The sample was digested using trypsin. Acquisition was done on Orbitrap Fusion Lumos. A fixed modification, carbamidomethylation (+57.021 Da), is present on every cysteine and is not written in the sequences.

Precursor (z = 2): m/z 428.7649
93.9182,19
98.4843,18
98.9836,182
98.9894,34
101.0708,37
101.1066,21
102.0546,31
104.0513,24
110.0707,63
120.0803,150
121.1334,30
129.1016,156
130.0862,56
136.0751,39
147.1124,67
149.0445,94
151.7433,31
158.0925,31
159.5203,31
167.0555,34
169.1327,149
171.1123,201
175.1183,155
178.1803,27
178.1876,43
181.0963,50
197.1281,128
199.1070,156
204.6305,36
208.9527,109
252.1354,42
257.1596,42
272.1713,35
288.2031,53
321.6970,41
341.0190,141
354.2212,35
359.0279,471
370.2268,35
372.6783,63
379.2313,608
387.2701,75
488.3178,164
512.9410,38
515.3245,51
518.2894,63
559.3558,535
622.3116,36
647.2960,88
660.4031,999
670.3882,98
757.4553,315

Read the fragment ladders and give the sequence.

Precursor m/z = 428.7649, charge = 2+, neutral mass = 855.515 Da.

y series from the C-terminal end, starting value H2O + H+ (19.018):
y1 175.1183: +156.1005 = R
y3 387.2701: +212.1518 = a gap consistent with L/I + V
y4 488.3178: +101.0477 = T
y5 559.3558: +71.0380 = A
y6 660.4031: +101.0473 = T
y7 757.4553: +97.0522 = P
Last y ion to MH+: 99.07 = V

Result: VPTAT(212.1518 Da)R, incomplete where a mass is shown.

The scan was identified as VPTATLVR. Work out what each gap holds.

212.1518: LV, 212.152 by calculation
The whole peptide comes to 855.518 Da, against 855.515 measured.

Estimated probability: 0.99
Labelled peaks: 175.1183 is y1, 387.2701 is y3, 488.3178 is y4, 559.3558 is y5, 660.4031 is y6, 757.4553 is y7, 379.2313 is y7++, 197.1281 is b2, 158.0925 is y1-NH3, 257.1596 is y2-NH3, 321.6970 is y6-H2O++, 370.2268 is y7-H2O++, 169.1327 is a2, 171.1123 is internal PT-CO, 181.0963 is internal PT-H2O, 199.1070 is internal PT